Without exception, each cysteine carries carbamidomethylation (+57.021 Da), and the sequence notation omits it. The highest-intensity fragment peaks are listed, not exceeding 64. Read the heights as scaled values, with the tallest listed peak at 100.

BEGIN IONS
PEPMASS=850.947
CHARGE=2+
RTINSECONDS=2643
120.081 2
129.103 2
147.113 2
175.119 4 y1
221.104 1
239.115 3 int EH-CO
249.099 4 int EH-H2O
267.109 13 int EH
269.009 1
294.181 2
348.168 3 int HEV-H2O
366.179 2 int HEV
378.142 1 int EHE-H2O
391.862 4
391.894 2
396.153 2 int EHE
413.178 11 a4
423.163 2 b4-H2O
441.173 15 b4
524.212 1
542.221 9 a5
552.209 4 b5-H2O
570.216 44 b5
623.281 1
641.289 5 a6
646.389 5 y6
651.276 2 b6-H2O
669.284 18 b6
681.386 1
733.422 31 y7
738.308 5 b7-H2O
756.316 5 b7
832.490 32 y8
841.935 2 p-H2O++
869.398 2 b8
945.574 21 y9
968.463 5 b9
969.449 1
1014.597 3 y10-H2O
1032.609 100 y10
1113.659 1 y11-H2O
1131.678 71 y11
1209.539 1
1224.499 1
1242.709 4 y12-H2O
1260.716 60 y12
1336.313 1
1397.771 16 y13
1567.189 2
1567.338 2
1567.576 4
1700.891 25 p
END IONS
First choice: SSEHEVSLVSATSIVR, 0.99
Monoisotopic mass: 1699.8741 Da | Cleavages seen: 9 of 15 | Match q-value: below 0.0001 | Protein match: D-alanine--D-alanine ligase (ddl, A0A0B7GXS3) | Location: 11-26 | Precursor neutral mass: 1699.879 Da

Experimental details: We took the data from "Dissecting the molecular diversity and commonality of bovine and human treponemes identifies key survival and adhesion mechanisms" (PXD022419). Sample details: organism: Treponema phagedenis; material: cell pellet. The proteins had been digested by trypsin. Instrument of acquisition: Q Exactive.